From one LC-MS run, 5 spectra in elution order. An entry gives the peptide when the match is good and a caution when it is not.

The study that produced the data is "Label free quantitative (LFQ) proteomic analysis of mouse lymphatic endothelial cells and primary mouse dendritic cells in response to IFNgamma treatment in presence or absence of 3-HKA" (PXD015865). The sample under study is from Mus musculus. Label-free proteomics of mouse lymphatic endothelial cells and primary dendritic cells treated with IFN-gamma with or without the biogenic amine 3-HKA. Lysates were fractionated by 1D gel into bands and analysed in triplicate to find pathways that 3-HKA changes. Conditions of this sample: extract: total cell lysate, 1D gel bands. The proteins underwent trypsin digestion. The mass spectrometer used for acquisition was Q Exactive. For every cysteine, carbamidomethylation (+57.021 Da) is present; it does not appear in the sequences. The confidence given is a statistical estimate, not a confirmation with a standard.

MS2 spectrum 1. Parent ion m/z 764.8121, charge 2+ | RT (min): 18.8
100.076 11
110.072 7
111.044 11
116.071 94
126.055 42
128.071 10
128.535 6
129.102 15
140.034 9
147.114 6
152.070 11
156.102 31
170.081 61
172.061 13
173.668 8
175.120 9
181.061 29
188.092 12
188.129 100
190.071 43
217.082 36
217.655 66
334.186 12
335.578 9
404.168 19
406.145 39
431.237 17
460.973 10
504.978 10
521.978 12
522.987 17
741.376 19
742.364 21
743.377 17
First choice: no peptide assigned

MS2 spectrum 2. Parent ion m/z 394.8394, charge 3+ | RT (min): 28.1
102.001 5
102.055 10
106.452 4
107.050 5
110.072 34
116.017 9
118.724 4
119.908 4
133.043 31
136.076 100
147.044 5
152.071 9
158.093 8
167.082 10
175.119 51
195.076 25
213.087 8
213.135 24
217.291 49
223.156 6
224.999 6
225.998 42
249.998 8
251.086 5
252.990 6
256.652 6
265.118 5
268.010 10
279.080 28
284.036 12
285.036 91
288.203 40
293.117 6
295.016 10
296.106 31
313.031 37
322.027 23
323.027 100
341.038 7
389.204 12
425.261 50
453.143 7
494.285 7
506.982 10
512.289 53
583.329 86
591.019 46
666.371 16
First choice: CYEM(ox)ASHLR (99%)
Peak identities: 102.055 immonium E | 110.072 immonium H | 133.043 a1 | 136.076 immonium Y | 158.093 y1-NH3 | 175.119 y1 | 213.135 y3^2+ | 256.652 y4^2+ | 288.203 y2 | 296.106 a2 | 425.261 y3 | 453.143 b3 | 494.285 y4-H2O | 512.289 y4 | 583.329 y5 | 666.371 y6-CH4SO

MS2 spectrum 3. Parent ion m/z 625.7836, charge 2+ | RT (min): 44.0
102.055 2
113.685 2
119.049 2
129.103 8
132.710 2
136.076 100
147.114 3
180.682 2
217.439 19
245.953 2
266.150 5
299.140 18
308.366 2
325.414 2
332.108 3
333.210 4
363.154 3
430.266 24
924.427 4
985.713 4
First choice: YYDDTYPSVK (80%); something unlisted (20%)
Peak identities: 129.103 y1-H2O | 136.076 immonium Y | 147.114 y1 | 299.140 a2 | 332.108 internal DDT | 333.210 y3 | 430.266 y4 | 924.427 y8

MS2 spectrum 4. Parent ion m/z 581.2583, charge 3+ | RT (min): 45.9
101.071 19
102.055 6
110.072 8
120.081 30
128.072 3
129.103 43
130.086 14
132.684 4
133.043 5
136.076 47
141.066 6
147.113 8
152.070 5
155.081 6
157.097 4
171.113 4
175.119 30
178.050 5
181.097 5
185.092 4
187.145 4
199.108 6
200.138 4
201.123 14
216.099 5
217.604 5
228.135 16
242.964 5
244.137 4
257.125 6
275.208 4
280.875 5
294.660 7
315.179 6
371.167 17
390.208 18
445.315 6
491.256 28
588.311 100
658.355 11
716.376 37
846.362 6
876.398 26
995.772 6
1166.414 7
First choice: none found

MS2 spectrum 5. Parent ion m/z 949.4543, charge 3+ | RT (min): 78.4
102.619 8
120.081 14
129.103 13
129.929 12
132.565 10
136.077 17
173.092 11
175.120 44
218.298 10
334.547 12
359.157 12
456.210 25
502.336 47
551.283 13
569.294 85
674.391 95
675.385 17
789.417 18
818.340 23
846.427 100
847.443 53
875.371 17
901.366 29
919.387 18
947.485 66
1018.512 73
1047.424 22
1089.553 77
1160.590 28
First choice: VGDSPIPGAGAYADDTAGAAAATGDGDTLLR (90%)
Peak identities: 129.103 a2 | 136.077 immonium Y | 173.092 internal TA | 175.120 y1 | 359.157 b4 | 456.210 b5 | 502.336 y4 | 551.283 b6-H2O | 569.294 b6 | 674.391 y6 | 789.417 y7 | 846.427 y8 | 947.485 y9 | 1018.512 y10 | 1089.553 y11 | 1160.590 y12